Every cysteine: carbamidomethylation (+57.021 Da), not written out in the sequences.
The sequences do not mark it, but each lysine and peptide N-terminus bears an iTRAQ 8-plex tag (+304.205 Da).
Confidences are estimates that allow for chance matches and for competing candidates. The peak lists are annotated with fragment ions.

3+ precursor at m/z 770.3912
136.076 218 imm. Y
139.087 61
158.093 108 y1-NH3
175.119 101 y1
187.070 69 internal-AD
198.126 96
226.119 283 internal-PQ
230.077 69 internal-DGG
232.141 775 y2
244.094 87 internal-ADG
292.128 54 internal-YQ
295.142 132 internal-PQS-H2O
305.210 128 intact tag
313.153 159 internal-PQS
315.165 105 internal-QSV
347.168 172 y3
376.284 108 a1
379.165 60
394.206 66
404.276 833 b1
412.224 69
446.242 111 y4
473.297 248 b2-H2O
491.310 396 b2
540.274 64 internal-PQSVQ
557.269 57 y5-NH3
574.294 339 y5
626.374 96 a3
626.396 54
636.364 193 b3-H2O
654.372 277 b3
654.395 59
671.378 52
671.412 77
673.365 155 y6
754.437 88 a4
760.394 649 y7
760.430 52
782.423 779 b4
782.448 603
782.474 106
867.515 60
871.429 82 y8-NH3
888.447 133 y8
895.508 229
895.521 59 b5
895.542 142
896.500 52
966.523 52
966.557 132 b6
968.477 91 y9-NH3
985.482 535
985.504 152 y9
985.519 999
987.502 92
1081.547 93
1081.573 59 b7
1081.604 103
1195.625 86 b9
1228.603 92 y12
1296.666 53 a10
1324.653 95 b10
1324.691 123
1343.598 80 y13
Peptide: VSYQLADGGEPQSVQVDGR, probability 99%
Calculated monoisotopic mass: 2308.1602 Da; Precursor mass error: -3.7 ppm; Intensity explained: 68%; Bonds covered: 17 of 18; Species: Felis catus; Order taken from the database: none

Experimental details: Organism: Felis catus. Conditions of this sample: time: 7 days post-infection. The peptides result from digestion with trypsin. Instrument for these spectra: TripleTOF 5600.